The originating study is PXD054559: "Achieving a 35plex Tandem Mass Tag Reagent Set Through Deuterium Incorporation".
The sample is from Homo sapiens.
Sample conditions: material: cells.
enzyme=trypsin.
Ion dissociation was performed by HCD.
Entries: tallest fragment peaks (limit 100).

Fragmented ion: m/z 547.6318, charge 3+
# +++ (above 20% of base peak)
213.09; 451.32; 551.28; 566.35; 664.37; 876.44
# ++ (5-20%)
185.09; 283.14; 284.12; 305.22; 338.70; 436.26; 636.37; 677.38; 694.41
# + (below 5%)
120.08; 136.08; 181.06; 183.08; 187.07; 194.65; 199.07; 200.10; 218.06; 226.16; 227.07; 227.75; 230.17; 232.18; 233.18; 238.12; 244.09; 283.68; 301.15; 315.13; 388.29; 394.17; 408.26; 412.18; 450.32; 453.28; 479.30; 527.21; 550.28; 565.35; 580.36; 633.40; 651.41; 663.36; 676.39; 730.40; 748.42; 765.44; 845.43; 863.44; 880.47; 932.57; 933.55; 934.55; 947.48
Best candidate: [TMTpro]-MDLPDAQDK[TMTpro]
Conf.: 99%
Not ruled out: n/a
Modified residues: a TMTpro tag on the N-terminus and a TMTpro tag on K9
Elemental formula: C58[13C]14H119N13[15N]4O23S
Calculated monoisotopic mass: 1639.8737 Da
Share of listed intensity explained: 86%
Neutral mass: 1639.874 Da
Identified fragments:
- 185.09: int(PD-CO)
- 187.07: int(DA)
- 200.10: int(AQ)
- 213.09: int(PD)
- 226.16: y1++
- 244.09: int(QD)
- 283.68: y2++
- 284.12: int(PDA)
- 305.22: tag ion
- 315.13: int(DAQ)
- 338.70: y3-H2O++
- 408.26: a1+
- 412.18: int(PDAQ)
- 436.26: b1+
- 451.32: y1+
- 527.21: int(PDAQD)
- 551.28: b2+
- 566.35: y2+
- 636.37: a3+
- 664.37: b3+
- 676.39: y3-H2O+
- 677.38: y3-NH3+
- 694.41: y3+
- 748.42: y4-NH3+
- 765.44: y4+
- 863.44: y5-NH3+
- 876.44: b5+
- 880.47: y5+
- 947.48: b6+